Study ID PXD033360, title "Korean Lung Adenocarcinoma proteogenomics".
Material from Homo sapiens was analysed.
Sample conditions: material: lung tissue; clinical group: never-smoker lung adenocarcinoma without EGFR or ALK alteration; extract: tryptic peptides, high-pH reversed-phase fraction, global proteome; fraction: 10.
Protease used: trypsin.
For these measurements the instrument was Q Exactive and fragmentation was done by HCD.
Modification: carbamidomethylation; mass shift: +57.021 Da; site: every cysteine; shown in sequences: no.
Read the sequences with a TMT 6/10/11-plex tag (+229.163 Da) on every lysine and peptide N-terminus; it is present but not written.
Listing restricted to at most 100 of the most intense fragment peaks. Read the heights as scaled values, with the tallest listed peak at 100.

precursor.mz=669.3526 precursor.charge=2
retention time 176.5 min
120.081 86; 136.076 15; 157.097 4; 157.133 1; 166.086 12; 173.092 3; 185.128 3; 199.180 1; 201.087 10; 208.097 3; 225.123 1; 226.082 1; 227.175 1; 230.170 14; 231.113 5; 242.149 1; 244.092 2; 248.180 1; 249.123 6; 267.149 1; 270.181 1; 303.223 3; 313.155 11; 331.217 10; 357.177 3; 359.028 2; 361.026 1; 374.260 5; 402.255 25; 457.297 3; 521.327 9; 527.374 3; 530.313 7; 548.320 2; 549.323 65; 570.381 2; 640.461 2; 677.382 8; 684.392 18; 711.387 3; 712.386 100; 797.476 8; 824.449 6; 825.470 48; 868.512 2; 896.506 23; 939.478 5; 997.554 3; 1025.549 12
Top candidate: TAFYLAEFF (0.99)
Calculated monoisotopic mass: 1336.6906 Da; Bond coverage: 8 of 8; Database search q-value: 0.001; Organism: Homo sapiens; Neutral mass: 1336.691 Da; Termini: one end was not made by the enzyme; Stretches of unproven order: none
Annotation:
  712.386 b4
  120.081 immonium F
  549.323 b3
  825.470 b5
  402.255 b2
  896.506 b6
  684.392 a4
  136.076 immonium Y
  230.170 whole tag
  1025.549 b7
  166.086 y1
  313.155 y2
  331.217 b1
  201.087 int(AE)
  521.327 a3
  797.476 a5
  374.260 a2
  997.554 a7
  185.128 int(LA)
  173.092 int(AE-28)
  303.223 a1
  868.512 a6
  157.133 int(LA-28)